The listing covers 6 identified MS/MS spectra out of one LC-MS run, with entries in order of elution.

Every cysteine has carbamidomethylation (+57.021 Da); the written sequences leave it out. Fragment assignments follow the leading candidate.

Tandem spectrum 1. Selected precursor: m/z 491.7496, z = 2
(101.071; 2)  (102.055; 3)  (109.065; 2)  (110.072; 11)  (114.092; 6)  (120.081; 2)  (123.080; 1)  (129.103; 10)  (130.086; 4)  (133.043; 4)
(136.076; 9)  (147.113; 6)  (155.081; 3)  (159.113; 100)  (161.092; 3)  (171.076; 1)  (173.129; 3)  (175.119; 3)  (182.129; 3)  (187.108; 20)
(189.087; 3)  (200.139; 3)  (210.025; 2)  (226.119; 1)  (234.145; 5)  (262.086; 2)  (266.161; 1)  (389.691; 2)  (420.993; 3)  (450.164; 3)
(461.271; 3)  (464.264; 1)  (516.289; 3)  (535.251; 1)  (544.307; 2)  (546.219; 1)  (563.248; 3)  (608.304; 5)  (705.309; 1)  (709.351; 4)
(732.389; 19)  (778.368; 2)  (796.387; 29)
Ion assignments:
m/z 129.10: y1-H2O
m/z 130.09: y1-NH3
m/z 147.11: y1
m/z 159.11: a2
m/z 161.09: int(ST-CO)
m/z 171.08: int(ST-H2O)
m/z 187.11: b2
m/z 189.09: int(ST)
m/z 234.15: y2
m/z 262.09: int(M[+15.9949]N)
m/z 389.69: y7-H2O^2+
m/z 450.16: int(STM[+15.9949]N)
m/z 461.27: y4
m/z 544.31: y5-CH4SO
m/z 608.30: y5
m/z 709.35: y6
m/z 732.39: y7-CH4SO
m/z 796.39: y7
Matches: {"SVSTM[+15.9949]NLSK": "99%"}
Share of listed intensity explained: 75%
Taxon: Homo sapiens

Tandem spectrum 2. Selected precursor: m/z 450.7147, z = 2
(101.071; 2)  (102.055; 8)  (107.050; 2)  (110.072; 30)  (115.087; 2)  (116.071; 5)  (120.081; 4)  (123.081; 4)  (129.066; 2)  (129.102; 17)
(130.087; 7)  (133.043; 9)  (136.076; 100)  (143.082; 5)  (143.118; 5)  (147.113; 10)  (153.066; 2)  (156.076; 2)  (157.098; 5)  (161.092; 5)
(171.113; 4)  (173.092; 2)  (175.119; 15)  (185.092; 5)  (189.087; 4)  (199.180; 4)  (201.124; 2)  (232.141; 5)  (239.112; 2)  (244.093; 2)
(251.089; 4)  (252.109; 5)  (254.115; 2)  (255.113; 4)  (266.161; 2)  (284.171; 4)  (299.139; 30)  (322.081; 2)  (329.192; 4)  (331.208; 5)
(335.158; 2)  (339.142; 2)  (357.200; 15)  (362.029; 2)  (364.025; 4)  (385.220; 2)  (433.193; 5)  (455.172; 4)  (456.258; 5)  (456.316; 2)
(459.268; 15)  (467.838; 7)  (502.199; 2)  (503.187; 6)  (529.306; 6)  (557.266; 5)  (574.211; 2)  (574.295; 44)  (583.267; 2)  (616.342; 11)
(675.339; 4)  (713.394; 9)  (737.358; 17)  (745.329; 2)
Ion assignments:
m/z 101.07: imm. Q
m/z 129.10: int(VG-CO)
m/z 136.08: imm. Y
m/z 157.10: int(VG)
m/z 175.12: y1
m/z 232.14: y2
m/z 244.09: int(N[+0.9840]Q)
m/z 299.14: a2
m/z 331.21: y3
m/z 459.27: y4
m/z 557.27: y5-NH3
m/z 574.30: y5
m/z 737.36: y6
Matches: {"YYN[+0.9840]QVGR": "98%"}
Share of listed intensity explained: 52%
Taxon: Homo sapiens

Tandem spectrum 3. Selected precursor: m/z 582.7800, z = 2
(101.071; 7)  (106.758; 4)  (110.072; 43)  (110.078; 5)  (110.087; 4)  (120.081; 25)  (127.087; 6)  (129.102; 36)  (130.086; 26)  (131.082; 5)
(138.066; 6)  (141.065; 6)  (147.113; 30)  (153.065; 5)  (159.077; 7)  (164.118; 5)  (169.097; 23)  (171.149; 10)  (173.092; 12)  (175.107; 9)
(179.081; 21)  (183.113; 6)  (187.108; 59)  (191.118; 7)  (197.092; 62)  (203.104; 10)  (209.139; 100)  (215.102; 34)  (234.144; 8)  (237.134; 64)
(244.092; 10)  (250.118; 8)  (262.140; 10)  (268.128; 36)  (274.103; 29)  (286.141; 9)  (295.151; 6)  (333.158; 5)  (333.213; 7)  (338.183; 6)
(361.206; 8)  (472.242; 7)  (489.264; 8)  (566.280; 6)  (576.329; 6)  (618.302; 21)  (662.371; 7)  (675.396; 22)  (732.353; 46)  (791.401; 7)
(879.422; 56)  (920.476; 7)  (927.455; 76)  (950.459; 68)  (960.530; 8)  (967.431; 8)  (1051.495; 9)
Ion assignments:
m/z 101.07: imm. Q
m/z 120.08: imm. F
m/z 129.10: y1-H2O
m/z 130.09: y1-NH3
m/z 147.11: y1
m/z 173.09: int(TA)
m/z 187.11: a2
m/z 197.09: b2-H2O
m/z 215.10: b2
m/z 244.09: int(NE)
m/z 262.14: y2
m/z 268.13: b3-H2O
m/z 286.14: b3
m/z 333.16: int(AFN)
m/z 361.21: y3
m/z 472.24: y4-NH3
m/z 489.26: y4
m/z 618.30: y5
m/z 732.35: y6
m/z 879.42: y7
m/z 950.46: y8
m/z 1051.50: y9
Matches: {"[+42.0106]-ATAFNEQVDK": "99%"}
Share of listed intensity explained: 51%
Taxon: Homo sapiens

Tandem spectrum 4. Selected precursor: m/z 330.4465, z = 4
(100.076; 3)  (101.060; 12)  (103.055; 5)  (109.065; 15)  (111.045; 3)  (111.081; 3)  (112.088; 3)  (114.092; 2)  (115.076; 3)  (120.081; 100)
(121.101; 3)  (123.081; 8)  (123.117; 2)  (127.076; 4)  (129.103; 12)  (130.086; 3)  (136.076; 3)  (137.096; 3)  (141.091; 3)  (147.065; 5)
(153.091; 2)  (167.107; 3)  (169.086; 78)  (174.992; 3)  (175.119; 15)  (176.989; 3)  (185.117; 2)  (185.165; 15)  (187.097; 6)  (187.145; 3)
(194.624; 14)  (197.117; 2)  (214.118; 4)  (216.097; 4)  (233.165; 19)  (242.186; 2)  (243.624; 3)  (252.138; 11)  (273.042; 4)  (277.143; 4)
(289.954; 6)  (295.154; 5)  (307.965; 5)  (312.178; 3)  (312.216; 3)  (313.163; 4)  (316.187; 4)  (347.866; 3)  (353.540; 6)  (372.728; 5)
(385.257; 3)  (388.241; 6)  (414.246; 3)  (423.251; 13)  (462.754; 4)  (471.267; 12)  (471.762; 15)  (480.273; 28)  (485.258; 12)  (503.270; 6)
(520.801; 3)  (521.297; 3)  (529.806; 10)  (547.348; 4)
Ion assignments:
m/z 112.09: imm. R-NH3
m/z 120.08: imm. F
m/z 130.09: y3^3+
m/z 175.12: y1
m/z 194.62: y3^2+
m/z 214.12: int(VN)
m/z 216.10: int(NT)
m/z 233.17: a2
m/z 242.19: int(LK)
m/z 243.62: y4-NH3^2+
m/z 252.14: y4^2+
m/z 316.19: y5^2+
m/z 353.54: y9^3+
m/z 372.73: y6^2+
m/z 388.24: y3
m/z 414.25: y7-H2O^2+
m/z 423.25: y7^2+
m/z 471.27: y8-H2O^2+
m/z 471.76: y8-NH3^2+
m/z 480.27: y8^2+
m/z 485.26: y4-H2O
m/z 503.27: y4
m/z 520.80: y9-H2O^2+
m/z 521.30: y9-NH3^2+
m/z 529.81: y9^2+
Matches: {"FIVNTLKDGRR": "99%"}
Share of listed intensity explained: 55%
Taxon: Homo sapiens

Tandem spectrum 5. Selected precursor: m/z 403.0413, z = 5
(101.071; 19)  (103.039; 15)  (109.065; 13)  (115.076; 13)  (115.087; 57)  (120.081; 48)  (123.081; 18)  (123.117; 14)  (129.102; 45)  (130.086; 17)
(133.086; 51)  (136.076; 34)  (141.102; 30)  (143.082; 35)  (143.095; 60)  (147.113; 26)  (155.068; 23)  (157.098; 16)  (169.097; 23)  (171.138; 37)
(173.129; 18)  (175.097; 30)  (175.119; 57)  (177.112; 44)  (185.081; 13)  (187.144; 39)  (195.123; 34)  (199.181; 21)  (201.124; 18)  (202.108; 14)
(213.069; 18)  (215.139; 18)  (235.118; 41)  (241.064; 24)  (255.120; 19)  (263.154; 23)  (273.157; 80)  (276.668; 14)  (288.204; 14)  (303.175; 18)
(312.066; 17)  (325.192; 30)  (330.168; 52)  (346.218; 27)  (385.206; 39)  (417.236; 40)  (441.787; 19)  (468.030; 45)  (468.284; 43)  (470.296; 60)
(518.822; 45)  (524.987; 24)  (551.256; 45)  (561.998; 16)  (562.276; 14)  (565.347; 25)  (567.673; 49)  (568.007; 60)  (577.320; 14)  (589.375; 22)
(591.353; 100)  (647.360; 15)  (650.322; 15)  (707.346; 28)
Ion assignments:
m/z 101.07: imm. Q
m/z 115.09: a2
m/z 143.08: b2
m/z 175.12: y1
m/z 346.22: y9^3+
m/z 441.79: y7^2+
m/z 470.30: y8^2+
m/z 518.82: y9^2+
m/z 524.99: y14^3+
m/z 567.67: y15^3+
m/z 568.01: y15^3+ iso1
m/z 591.35: y16^3+
Matches: {"AAPAQVRPPSPGNIRPVKR": "90%"}
Share of listed intensity explained: 28%
Taxon: Homo sapiens

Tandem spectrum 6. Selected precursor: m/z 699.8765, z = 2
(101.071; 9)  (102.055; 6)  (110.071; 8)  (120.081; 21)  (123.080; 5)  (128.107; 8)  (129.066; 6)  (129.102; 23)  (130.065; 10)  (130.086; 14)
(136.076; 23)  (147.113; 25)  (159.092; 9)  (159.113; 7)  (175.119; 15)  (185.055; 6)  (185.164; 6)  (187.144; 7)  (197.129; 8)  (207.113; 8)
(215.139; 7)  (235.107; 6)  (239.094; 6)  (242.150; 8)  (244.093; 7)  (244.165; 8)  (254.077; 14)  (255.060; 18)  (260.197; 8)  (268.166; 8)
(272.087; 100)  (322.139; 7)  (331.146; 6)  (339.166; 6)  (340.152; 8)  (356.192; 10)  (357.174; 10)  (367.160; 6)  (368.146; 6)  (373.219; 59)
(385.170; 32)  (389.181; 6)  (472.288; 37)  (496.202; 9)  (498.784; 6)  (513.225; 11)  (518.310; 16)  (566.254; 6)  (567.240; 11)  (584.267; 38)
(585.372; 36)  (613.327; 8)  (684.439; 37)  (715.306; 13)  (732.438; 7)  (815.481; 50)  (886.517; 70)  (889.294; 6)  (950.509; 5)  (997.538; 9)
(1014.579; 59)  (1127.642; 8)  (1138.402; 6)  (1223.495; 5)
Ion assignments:
m/z 101.07: imm. Q
m/z 175.12: y1
m/z 197.13: int(VP)
m/z 242.15: int(IQ)
m/z 244.09: a2
m/z 254.08: b2-H2O
m/z 255.06: b2-NH3
m/z 272.09: b2
m/z 356.19: y3-NH3
m/z 357.17: a3
m/z 367.16: b3-H2O
m/z 368.15: b3-NH3
m/z 373.22: y3
m/z 385.17: b3
m/z 472.29: y4
m/z 496.20: b4-NH3
m/z 498.78: y9-H2O^2+
m/z 513.23: b4
m/z 566.25: b5-H2O
m/z 567.24: b5-NH3
m/z 584.27: b5
m/z 585.37: y5
m/z 684.44: y6
m/z 715.31: b6
m/z 815.48: y7
m/z 886.52: y8
m/z 1014.58: y9
Matches: {"[+42.0106]-DNIQAMVIVPTR": "99%"}
Share of listed intensity explained: 67%
Taxon: Homo sapiens

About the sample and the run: This sample is of Homo sapiens origin. Experimental condition: tag: FLAG. The proteins underwent trypsin digestion. For these spectra the fragmentation method was HCD.